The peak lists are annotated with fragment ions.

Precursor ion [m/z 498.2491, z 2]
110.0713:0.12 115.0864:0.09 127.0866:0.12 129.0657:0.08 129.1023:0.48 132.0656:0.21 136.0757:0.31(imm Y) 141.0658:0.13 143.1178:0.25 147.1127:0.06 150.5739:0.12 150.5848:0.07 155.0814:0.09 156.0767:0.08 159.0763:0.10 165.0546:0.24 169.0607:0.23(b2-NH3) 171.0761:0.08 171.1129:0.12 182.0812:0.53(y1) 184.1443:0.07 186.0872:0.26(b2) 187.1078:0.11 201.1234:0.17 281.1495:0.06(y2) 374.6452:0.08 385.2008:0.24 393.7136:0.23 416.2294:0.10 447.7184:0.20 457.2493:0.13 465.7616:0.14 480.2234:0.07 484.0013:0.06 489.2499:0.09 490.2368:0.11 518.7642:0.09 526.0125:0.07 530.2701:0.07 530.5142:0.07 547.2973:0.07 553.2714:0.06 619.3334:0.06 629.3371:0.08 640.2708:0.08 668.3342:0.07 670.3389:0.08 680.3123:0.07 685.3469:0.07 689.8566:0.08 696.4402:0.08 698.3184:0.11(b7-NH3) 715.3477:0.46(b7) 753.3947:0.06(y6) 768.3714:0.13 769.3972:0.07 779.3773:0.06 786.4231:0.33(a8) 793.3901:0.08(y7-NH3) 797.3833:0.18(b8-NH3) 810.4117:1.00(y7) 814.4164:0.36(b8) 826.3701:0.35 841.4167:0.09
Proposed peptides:
#1 GQGTRTNVY [confident, 99%]
Molecular formula: C41H66N14O15; Mass error: +0.4 ppm; Intensity explained: 40%; Backbone bonds with an ion: 4 of 8; Protein: Non-receptor tyrosine-protein kinase TYK2 (TYK2, P29597); Location: 596-604

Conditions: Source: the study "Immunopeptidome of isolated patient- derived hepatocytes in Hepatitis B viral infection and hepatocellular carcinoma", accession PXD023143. The analysed material came from Homo sapiens. Sample conditions: extract: HLA-I bound peptides (immunoprecipitation). The workflow contained no protease digestion step. Spectra from Orbitrap Fusion Lumos, fragmentation method HCD.